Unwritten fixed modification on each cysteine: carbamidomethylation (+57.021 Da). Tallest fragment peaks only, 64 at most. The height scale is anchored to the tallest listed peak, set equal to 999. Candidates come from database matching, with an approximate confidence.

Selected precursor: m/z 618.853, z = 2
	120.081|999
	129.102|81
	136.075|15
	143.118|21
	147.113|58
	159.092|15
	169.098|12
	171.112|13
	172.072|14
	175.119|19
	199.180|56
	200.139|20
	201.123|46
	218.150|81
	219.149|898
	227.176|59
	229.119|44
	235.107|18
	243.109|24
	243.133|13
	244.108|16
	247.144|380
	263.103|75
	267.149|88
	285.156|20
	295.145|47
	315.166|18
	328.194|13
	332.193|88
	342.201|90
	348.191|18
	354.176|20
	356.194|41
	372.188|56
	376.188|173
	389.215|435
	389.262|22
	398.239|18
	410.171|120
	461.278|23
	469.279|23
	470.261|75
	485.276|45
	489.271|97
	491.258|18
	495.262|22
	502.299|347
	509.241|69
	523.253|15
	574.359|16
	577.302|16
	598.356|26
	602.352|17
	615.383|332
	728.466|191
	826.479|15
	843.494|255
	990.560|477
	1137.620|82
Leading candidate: VFFDILIGNAK (confident, 99%)
PTMs: none | Theoretical neutral mass: 1235.6914 Da | Matched intensity: 93% | Protein's organism: Solanum lycopersicum
Peaks accounted for:
	120.081|999 immonium F
	129.102|81 y(1)-H2O
	136.075|15 ?
	143.118|21 internal IG-CO
	147.113|58 y(1)
	159.092|15 ?
	169.098|12 ?
	171.112|13 internal IG
	172.072|14 internal GN
	175.119|19 ?
	199.180|56 internal IL-CO
	200.139|20 y(2)-H2O
	201.123|46 y(2)-NH3
	218.150|81 y(2)
	219.149|898 a(2)
	227.176|59 internal IL
	229.119|44 internal DI
	235.107|18 internal FD-CO
	243.109|24 internal GNA
	243.133|13 ?
	244.108|16 ?
	247.144|380 b(2)
	263.103|75 internal FD
	267.149|88 internal FF-CO
	285.156|20 internal IGN
	295.145|47 internal FF
	315.166|18 y(3)-NH3
	328.194|13 ?
	332.193|88 y(3)
	342.201|90 internal DIL
	348.191|18 ?
	354.176|20 ?
	356.194|41 internal IGNA
	372.188|56 y(4)-NH3
	376.188|173 internal FDI
	389.215|435 y(4)
	389.262|22 ?
	398.239|18 internal LIGN
	410.171|120 internal FFD
	461.278|23 ?
	469.279|23 ?
	470.261|75 ?
	485.276|45 y(5)-NH3
	489.271|97 internal FDIL
	491.258|18 ?
	495.262|22 ?
	502.299|347 y(5)
	509.241|69 b(4)
	523.253|15 internal FFDI
	574.359|16 ?
	577.302|16 ?
	598.356|26 y(6)-NH3
	602.352|17 ?
	615.383|332 y(6)
	728.466|191 y(7)
	826.479|15 ?
	843.494|255 y(8)
	990.560|477 y(9)
	1137.620|82 ?

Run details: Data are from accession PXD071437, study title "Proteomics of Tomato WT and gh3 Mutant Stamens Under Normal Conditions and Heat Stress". The biological material was derived from Solanum lycopersicum. The sample: strain: Micro-Tom; material: stamens from 10 mm floral buds. Digestion protease: trypsin. For these measurements the instrument was Q Exactive.